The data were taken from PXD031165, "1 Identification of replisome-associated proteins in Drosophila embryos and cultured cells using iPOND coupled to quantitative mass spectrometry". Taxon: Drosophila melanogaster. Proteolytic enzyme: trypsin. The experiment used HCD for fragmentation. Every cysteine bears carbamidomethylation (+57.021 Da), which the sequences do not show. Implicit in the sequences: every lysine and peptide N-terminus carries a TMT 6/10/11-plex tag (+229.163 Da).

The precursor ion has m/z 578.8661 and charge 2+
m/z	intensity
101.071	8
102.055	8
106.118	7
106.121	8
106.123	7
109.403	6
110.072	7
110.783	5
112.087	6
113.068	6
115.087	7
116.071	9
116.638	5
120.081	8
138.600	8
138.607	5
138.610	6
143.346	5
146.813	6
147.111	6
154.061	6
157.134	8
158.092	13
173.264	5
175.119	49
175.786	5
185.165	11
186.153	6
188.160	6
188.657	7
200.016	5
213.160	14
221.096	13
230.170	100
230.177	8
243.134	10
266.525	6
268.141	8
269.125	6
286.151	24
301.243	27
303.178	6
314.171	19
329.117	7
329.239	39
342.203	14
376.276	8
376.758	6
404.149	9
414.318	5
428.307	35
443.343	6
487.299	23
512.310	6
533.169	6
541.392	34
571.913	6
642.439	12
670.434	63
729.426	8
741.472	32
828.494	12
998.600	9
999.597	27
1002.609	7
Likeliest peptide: VVLEAIQR (high)
Chemical formula: C49[13C]4H94N13[15N]O14; Precursor mass error: -0.2 ppm; Explained intensity: 65%; Bond coverage: 7 of 7; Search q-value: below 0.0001; Measured neutral mass: 1155.718 Da; Stretches of unproven order: none
What each peak is:
175.119  y1
303.178  y2
487.299  y4
729.426  y6
828.494  y7
329.239  b1
428.307  b2
541.392  b3
670.434  b4
741.472  b5
158.092  y1-17
286.151  y2-17
301.243  a1
642.439  a4
185.165  internal VL-28
213.160  internal VL
243.134  internal LE
314.171  internal LEA
342.203  internal VLE
101.071  Imm-Q
102.055  Imm-E
112.087  Imm-R-17
230.170  tag ion